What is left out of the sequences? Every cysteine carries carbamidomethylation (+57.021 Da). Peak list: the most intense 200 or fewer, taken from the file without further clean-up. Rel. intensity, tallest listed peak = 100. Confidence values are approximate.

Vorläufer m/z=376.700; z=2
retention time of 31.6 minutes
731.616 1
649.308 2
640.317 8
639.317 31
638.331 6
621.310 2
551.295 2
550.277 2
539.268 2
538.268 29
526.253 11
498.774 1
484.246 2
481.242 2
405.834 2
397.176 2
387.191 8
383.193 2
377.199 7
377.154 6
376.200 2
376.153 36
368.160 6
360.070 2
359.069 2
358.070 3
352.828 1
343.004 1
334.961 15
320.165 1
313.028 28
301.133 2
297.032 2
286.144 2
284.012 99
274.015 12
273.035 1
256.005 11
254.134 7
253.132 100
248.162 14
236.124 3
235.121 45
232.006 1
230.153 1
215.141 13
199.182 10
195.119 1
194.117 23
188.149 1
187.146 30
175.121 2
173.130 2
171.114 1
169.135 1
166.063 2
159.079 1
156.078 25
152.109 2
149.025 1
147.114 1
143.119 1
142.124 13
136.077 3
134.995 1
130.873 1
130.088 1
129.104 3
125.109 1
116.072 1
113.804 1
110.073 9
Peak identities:
110.073 imm(H)
143.119 GL-CO internal
156.078 y1
159.079 TG internal
171.114 GL internal
187.146 a2
188.149 a2+i
215.141 b2
235.121 y2-H2O
236.124 y2-H2O+i
253.132 y2
254.134 y2+i
286.144 GLD internal
320.165 y6^2
368.160 y3
383.193 GLDP internal
387.191 TGLD internal
481.242 y4
538.268 y5
539.268 y5+i
621.310 y6-H2O
639.317 y6
640.317 y6+i
What it could be:
1. ITGLDPH (confidence 99%)
Modified residues: none; Precursor neutral mass: 751.385 Da

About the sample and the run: The material is from Homo sapiens. Dissociation method: HCD.